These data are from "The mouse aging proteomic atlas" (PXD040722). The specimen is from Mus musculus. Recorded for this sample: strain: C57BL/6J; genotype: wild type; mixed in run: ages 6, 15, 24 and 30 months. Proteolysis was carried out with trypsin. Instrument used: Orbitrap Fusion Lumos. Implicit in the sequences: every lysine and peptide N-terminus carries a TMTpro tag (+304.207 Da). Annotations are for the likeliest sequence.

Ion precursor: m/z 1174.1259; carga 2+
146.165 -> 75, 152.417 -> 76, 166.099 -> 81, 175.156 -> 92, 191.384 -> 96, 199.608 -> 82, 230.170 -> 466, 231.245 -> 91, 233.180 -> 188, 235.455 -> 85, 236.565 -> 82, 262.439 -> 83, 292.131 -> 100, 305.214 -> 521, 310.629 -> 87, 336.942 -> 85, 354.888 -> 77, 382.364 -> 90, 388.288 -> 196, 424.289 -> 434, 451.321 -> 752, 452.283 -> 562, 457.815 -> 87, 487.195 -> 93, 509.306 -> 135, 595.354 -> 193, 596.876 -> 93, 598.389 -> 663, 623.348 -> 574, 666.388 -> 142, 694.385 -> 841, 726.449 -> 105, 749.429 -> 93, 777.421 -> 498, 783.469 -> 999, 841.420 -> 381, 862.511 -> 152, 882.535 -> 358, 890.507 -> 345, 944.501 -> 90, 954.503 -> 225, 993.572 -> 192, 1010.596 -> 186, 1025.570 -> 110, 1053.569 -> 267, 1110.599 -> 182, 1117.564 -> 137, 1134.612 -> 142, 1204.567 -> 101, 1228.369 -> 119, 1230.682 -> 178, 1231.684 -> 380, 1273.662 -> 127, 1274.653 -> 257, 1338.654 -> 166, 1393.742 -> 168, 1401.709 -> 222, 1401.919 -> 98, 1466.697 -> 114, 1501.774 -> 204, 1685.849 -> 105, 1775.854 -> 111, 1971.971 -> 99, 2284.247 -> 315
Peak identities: 451.321 y1; 598.389 y2; 726.449 y3; 783.469 y4; 882.535 y5; 1010.596 y6; 1230.682 y8; 1393.742 y9; 452.283 b1; 509.306 b2; 623.348 b3; 694.385 b4; 841.420 b5; 954.503 b6; 1117.564 b7; 993.572 y6-NH3; 777.421 b5-CH4SO; 890.507 b6-CH4SO; 1053.569 b7-CH4SO; 1110.599 b8-CH4SO; 1273.662 b9-CH4SO; 1401.709 b10-CH4SO; 424.289 a1; 595.354 a3; 666.388 a4; 292.131 int YQ; 305.214 intact tag
Candidates:
#1 FGNAM(+15.99)LYGYQVGQFK	99%
Formula: C97[13C]14H165N21[15N]4O28S | Mass error: +1.9 ppm | Cleavages seen: 13 of 14 | Protein: Serine beta-lactamase-like protein LACTB, mitochondrial (Lactb, Q9EP89) | Residues: 414-428 | Taxon: Mus musculus | Neutral mass: 2346.237 Da